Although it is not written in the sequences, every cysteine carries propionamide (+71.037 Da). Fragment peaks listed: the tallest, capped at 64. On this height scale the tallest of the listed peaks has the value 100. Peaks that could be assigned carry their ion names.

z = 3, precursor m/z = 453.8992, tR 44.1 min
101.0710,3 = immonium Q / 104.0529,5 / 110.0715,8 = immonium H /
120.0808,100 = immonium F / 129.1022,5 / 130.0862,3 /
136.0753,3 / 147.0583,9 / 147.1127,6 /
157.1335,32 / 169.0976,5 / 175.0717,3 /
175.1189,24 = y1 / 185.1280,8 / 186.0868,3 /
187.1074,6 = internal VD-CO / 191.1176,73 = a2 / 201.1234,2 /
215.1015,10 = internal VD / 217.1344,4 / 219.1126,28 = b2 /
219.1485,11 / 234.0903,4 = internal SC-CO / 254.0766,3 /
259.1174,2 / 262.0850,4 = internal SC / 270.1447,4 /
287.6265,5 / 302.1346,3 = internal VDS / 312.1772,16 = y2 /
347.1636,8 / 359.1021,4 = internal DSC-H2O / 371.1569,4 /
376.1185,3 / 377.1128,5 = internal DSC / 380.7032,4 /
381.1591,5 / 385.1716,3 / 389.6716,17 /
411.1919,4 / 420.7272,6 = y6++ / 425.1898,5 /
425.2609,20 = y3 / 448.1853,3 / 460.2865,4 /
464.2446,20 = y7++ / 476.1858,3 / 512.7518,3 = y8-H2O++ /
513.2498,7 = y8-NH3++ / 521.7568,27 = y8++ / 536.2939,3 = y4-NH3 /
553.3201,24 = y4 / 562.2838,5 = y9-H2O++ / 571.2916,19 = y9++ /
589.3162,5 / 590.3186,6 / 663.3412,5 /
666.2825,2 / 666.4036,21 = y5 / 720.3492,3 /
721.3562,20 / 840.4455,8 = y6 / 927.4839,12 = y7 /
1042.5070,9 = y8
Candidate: AFVDSCLQLHR
Confidence in the match: very high, 99%
Competing matches: none
Mods: only the fixed ones
Theoretical neutral mass: 1358.6765 Da
Cleavages seen: 9 of 10
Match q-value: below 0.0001
Protein: Long-chain specific acyl-CoA dehydrogenase, mitochondrial (ACADL, A0AAA9U0U6)
Species: Bos taurus

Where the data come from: Organism: Bos taurus. Sample details: strain: German Holstein; material: kidney cortex and medulla; medium: total mixed ration, 15% crude protein. Proteins were digested with trypsin. Instrument used: Q Exactive HF.